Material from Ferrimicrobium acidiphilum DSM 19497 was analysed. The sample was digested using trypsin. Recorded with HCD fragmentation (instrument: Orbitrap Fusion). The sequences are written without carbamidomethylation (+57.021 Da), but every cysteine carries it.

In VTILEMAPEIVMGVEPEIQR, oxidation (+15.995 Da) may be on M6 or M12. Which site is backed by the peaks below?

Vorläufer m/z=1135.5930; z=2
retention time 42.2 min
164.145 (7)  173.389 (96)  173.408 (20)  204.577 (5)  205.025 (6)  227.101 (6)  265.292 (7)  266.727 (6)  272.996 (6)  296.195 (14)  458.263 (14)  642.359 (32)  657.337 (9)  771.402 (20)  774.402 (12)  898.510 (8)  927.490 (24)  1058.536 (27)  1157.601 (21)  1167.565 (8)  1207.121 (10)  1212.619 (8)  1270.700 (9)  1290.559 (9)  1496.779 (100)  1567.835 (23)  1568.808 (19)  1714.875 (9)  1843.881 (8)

The location is M6: VTILEM(+15.99)APEIVMGVEPEIQR. On the basis of y9 at 1058.536, y13 at 1496.779 and y14 at 1567.835, the site that fits is M6, not M12.

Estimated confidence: very high
Fragment annotation: 642.359 (y5) | 771.402 (y6) | 927.490 (y8) | 1058.536 (y9) | 1157.601 (y10) | 1270.700 (y11) | 1496.779 (y13) | 1567.835 (y14) | 1714.875 (y15) | 1843.881 (y16) | 774.402 (b7) | 296.195 (b3-18) | 227.101 (internal PE)